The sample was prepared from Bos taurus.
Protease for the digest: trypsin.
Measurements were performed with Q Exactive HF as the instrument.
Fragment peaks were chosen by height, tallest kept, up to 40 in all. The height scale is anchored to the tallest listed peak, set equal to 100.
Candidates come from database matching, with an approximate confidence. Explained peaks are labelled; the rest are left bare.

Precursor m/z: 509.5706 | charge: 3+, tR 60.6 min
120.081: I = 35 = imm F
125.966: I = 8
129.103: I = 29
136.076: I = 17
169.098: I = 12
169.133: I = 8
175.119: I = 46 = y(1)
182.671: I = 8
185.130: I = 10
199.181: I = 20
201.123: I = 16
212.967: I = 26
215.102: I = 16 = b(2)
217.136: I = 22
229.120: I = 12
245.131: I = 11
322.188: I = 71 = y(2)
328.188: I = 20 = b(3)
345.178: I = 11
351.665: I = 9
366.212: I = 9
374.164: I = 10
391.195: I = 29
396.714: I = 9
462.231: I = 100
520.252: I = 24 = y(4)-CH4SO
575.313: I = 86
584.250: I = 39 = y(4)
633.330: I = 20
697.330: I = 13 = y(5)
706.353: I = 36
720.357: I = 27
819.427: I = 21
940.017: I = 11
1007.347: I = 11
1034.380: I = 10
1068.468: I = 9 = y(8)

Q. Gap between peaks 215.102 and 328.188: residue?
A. A residue mass of 113.084, that of leucine or isoleucine (L/I), matches the observed gap of 113.086.

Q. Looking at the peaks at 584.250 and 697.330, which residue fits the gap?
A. A residue mass of 113.084, that of leucine or isoleucine (L/I), matches the observed gap of 113.080.

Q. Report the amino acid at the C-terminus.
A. Arginine (R).

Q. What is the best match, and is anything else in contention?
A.
* VDIMENQIM(+15.99)DFR - 0.99
Apparently also in the isolation window: TDKVFEVMLATDR [z=3] - b(3) 345.18, y(3) 391.20, y(4) 462.23, y(5) 575.31, y(6) 706.35, b(6) 720.36, b(7) 819.43